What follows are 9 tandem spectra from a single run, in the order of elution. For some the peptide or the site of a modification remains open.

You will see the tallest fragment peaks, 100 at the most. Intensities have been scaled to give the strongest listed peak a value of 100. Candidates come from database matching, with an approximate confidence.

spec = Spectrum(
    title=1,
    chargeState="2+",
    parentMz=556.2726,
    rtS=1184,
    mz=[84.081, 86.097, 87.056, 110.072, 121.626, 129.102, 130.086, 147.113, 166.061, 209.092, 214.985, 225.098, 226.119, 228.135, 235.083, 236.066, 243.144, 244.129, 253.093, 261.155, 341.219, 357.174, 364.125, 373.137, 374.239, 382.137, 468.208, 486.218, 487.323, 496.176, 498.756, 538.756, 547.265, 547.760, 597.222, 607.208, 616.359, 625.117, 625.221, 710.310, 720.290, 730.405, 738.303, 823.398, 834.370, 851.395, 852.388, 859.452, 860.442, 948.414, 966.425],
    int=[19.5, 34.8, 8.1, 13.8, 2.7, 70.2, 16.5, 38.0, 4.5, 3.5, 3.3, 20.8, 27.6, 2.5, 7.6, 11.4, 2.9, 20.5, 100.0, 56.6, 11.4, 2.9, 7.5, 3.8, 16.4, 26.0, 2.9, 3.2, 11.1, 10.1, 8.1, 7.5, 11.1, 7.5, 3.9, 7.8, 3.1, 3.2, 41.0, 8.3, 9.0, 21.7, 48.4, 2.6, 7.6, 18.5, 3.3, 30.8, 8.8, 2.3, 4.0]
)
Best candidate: DHENELLNK
Confidence: near certain
Alternative assignments: none
Precursor mass error: +0.1 ppm | Explained intensity: 90% | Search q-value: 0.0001 | Protein: Complement C2 (C2, P06681)
Fragment matches:
84.081 → imm. K-NH3
86.097 → imm. L/I
87.056 → imm. N
110.072 → imm. H
129.102 → y1-H2O
130.086 → y1-NH3
147.113 → y1
225.098 → a2
228.135 → int LN
235.083 → b2-H2O
243.144 → y2-H2O
244.129 → y2-NH3
253.093 → b2
261.155 → y2
341.219 → int LLN
357.174 → int NEL
364.125 → b3-H2O
373.137 → int ENE
374.239 → y3
382.137 → b3
486.218 → int ENEL
487.323 → y4
496.176 → b4
498.756 → y8(2+)
547.265 → parent-H2O(2+)
547.760 → parent-NH3(2+)
597.222 → a5
607.208 → b5-H2O
616.359 → y5
625.221 → b5
710.310 → a6
720.290 → b6-H2O
730.405 → y6
738.303 → b6
823.398 → a7
834.370 → b7-NH3
851.395 → b7
859.452 → y7
948.414 → b8-NH3

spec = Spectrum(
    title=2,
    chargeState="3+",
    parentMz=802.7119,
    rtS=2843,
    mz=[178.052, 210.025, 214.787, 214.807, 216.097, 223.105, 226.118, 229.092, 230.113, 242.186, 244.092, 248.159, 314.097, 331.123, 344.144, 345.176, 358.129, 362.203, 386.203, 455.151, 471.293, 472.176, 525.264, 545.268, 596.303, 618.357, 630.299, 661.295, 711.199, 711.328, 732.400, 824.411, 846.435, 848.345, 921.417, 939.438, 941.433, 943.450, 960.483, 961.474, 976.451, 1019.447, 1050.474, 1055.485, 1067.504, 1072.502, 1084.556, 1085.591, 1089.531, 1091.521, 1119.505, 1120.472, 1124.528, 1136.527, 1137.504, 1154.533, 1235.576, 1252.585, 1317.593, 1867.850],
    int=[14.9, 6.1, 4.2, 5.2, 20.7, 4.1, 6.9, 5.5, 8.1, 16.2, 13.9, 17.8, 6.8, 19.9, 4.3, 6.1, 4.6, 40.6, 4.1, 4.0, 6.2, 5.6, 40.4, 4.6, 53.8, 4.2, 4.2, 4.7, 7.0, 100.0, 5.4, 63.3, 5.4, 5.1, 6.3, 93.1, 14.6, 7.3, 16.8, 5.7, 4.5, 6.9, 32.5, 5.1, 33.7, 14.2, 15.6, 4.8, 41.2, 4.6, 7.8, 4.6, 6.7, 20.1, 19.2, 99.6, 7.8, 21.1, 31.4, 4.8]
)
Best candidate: LKTQFNNNEYSQDLDAYNTK
Confidence: near certain
Alternative assignments: none
Precursor mass error: +0.1 ppm | Explained intensity: 85% | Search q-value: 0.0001 | Protein: Apolipoprotein B-100 (APOB, P04114)
Fragment matches:
216.097 → int SQ
229.092 → int NN
230.113 → int TQ
242.186 → b2
244.092 → int NE
248.159 → y2
331.123 → int SQD
344.144 → int DLD
345.176 → y3-NH3
362.203 → y3
471.293 → b4
472.176 → int NNNE
525.264 → y4
545.268 → b9(2+)
596.303 → y5
618.357 → b5
711.328 → y6
732.400 → b6
824.411 → y7
846.435 → b7
921.417 → y8-H2O
939.438 → y8
941.433 → b16(2+)
943.450 → b8-NH3
960.483 → b8
1050.474 → y9-NH3
1067.504 → y9
1072.502 → b9-NH3
1089.531 → b9
1136.527 → y10-H2O
1137.504 → y10-NH3
1154.533 → y10
1235.576 → b10-NH3
1252.585 → b10
1317.593 → y11

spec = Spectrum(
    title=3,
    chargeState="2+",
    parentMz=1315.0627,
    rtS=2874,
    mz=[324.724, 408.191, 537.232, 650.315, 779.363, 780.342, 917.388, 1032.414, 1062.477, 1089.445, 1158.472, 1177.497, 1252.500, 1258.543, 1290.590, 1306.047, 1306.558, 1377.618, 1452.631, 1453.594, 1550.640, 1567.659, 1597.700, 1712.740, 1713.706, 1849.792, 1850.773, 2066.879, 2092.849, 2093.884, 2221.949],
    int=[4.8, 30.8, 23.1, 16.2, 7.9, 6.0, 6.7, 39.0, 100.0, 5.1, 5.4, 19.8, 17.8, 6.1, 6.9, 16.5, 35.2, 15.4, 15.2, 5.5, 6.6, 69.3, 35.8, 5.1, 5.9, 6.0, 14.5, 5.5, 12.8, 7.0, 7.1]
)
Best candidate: DKATFGC(cam)HDGYSLDGPEEIEC(cam)TK
Confidence: near certain
Alternative assignments: none
Precursor mass error: +0.0 ppm | Explained intensity: 92% | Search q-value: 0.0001 | Protein: Beta-2-glycoprotein 1 (APOH, P02749)
Fragment matches:
408.191 → y3
537.232 → y4
650.315 → y5
779.363 → y6
780.342 → b7
917.388 → b8
1032.414 → b9
1062.477 → y9
1089.445 → b10
1177.497 → y10
1252.500 → b11
1290.590 → y11
1306.047 → parent-H2O(2+)
1306.558 → parent-NH3(2+)
1377.618 → y12
1452.631 → b13
1550.640 → b14-NH3
1567.659 → b14
1597.700 → y14
1712.740 → y15
1849.792 → y16
1850.773 → b17
2066.879 → y18
2221.949 → b20

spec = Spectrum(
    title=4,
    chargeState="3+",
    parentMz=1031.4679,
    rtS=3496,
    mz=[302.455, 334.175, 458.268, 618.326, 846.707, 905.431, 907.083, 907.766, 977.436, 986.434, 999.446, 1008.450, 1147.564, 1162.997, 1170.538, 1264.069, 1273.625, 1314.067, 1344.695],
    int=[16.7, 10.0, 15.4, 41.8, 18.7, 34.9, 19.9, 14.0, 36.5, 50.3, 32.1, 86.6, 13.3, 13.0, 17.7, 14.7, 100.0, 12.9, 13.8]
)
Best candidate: none found

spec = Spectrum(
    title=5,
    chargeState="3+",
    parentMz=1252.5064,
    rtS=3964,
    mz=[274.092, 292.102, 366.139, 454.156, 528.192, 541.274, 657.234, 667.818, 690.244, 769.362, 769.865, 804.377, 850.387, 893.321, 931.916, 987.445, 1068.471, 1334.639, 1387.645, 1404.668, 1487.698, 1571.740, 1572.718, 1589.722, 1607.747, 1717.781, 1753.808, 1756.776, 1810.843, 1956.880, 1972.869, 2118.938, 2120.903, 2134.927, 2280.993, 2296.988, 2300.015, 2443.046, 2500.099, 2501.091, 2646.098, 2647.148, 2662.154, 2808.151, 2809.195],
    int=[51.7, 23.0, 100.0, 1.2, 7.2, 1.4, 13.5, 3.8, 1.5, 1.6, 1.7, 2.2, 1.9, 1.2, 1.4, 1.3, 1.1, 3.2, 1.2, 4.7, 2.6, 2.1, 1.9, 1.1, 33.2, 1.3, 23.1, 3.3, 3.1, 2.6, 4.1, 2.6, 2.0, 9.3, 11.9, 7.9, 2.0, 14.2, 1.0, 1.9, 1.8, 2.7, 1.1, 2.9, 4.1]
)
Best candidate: no confident match

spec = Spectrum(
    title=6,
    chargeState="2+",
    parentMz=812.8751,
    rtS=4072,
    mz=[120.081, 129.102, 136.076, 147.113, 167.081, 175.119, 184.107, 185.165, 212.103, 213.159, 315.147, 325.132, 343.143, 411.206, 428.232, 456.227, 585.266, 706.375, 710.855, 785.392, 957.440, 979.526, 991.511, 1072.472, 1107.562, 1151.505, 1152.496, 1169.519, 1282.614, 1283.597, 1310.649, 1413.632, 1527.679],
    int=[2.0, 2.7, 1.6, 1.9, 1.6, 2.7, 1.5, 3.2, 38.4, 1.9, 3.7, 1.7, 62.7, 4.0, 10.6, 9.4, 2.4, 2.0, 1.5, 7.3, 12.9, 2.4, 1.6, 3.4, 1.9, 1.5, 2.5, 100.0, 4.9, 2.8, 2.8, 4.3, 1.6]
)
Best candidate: not identified

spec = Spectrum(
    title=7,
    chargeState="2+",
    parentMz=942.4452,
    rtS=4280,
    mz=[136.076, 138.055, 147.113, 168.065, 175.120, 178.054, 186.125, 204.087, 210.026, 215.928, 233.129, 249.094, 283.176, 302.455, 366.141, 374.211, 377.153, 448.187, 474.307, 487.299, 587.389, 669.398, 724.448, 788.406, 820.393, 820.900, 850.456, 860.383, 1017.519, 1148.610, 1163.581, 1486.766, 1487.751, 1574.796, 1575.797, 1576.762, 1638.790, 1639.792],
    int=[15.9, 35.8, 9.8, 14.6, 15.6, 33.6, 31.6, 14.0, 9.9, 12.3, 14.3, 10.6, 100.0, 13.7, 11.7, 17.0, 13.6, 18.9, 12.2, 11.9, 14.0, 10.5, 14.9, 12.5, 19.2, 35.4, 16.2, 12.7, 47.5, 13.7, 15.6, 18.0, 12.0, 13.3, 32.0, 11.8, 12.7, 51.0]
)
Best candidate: unidentified

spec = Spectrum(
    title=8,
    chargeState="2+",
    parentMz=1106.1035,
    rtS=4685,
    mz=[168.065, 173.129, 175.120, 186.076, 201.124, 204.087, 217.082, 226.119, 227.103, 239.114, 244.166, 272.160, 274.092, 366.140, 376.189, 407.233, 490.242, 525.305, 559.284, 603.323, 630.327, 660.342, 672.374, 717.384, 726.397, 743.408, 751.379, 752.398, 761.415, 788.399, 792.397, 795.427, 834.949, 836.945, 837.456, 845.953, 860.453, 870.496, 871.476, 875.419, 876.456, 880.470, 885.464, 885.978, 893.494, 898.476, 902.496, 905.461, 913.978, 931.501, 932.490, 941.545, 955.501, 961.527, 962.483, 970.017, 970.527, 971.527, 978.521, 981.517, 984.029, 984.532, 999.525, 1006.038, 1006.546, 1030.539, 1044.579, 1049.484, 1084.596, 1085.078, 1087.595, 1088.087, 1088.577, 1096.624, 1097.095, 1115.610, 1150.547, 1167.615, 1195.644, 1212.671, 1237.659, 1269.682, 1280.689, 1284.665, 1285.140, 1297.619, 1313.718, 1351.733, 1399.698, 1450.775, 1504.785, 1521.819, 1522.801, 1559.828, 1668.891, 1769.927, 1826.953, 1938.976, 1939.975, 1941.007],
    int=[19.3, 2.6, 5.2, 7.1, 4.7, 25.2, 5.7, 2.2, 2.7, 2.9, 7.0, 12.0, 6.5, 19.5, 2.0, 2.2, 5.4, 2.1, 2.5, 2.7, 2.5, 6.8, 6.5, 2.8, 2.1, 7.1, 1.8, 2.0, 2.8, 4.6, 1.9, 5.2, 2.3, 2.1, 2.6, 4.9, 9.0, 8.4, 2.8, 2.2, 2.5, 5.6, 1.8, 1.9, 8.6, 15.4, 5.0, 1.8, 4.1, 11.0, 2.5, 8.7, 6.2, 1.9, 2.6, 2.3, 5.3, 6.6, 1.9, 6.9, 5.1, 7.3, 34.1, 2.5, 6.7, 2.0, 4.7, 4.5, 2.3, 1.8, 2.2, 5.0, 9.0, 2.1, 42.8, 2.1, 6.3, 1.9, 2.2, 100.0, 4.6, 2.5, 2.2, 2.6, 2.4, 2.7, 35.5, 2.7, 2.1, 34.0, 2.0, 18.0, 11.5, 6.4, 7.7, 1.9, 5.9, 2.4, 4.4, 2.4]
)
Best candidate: SLALGTFAHTPALASLGLSNNR
Confidence: very likely
Alternative assignments: none
Precursor mass error: +5.3 ppm | Explained intensity: 62% | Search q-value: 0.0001 | Protein: Insulin-like growth factor-binding protein complex acid labile subunit (IGFALS, P35858)
Fragment matches:
173.129 → a2
175.120 → y1
201.124 → b2
239.114 → int HT
244.166 → a3
272.160 → b3
490.242 → y4
525.305 → b6-H2O
603.323 → y5
660.342 → y6
672.374 → b7-H2O
717.384 → y14-NH3(2+)
743.408 → b8-H2O
752.398 → y15-H2O(2+)
761.415 → b8
834.949 → y16(2+)
860.453 → y8
876.456 → y17-H2O(2+)
880.470 → b9-H2O
885.464 → y17(2+)
898.476 → b9
905.461 → y18-NH3(2+)
913.978 → y18(2+)
931.501 → y9
961.527 → y19-H2O(2+)
970.527 → y19(2+)
971.527 → a10
981.517 → b10-H2O
999.525 → b10
1006.038 → y20(2+)
1044.579 → y10
1097.095 → parent-H2O(2+)
1115.610 → y11
1167.615 → b12
1195.644 → y12-NH3
1212.671 → y12
1280.689 → b13
1313.718 → y13
1351.733 → b14
1450.775 → y14
1504.785 → y15-NH3
1521.819 → y15
1668.891 → y16
1769.927 → y17
1826.953 → y18

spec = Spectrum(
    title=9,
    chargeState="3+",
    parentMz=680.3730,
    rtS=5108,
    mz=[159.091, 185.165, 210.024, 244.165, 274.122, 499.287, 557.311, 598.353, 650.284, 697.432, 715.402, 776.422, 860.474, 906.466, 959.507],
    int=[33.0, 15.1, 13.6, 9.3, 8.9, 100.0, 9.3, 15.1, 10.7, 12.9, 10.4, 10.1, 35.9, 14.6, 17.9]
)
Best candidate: VALIC(cam)LPPEWYVVPPGTK
Confidence: very likely
Alternative assignments: none
Precursor mass error: +0.5 ppm | Explained intensity: 68% | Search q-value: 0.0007
Fragment matches:
159.091 → imm. W
274.122 → int IC(cam)
499.287 → y5
557.311 → b5
598.353 → y6
697.432 → y7
860.474 → y8

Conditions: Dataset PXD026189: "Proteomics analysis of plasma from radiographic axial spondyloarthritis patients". Biological source: Homo sapiens. The peptides result from digestion with trypsin. Acquisition was done on Q Exactive HF.